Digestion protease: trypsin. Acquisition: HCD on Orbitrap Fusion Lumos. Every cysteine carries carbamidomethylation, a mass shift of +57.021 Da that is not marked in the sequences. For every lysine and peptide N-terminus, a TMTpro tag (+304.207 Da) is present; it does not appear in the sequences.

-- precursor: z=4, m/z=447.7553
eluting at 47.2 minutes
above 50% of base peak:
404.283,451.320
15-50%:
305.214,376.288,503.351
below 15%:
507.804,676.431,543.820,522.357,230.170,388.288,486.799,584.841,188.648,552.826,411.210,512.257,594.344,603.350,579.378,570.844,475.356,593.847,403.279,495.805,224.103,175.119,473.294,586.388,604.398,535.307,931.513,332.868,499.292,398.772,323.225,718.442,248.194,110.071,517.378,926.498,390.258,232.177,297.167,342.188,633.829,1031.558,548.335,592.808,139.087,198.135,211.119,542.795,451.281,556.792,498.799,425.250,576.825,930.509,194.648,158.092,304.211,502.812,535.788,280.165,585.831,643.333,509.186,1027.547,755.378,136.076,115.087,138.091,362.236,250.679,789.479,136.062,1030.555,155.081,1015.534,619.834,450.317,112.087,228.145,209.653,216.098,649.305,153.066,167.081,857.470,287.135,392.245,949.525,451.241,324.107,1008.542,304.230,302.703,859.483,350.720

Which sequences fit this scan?
VVTNARS[Phospho]PGAK [99%]

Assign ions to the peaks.
112.087: imm. R-NH3
155.081: int. PG
216.098: int. TN
228.145: int. AR
287.135: int. TNA
305.214: intact tag
324.107: int. RS[Phospho]
342.188: int. NAR
376.288: a1+
404.283: b1+
451.281: y6-H3PO4++
451.320: y1+
473.294: b6++
475.356: a2+
486.799: y7-H3PO4++
503.351: b2+
507.804: b7-H3PO4++
509.186: int. NARS[Phospho]
522.357: y2+
535.788: y7++
543.820: y8-H3PO4++
556.792: b7++
579.378: y3+
584.841: b9-H3PO4++
586.388: b3-H2O+
592.808: y8++
594.344: y9-H3PO4++
604.398: b3+
633.829: b9++
643.333: y9++
676.431: y4+
718.442: b4+
789.479: b5+

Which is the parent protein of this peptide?
SAFB-like transcription modulator (SLTM, Q9NWH9), residues 415 to 425.

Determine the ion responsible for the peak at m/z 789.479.
The ion at m/z 789.479 is b5+, corresponding to the first 5 residues (VVTNA), charge 1+.

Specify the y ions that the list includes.
y1, y2, y3, y4, y7, y8 and y9.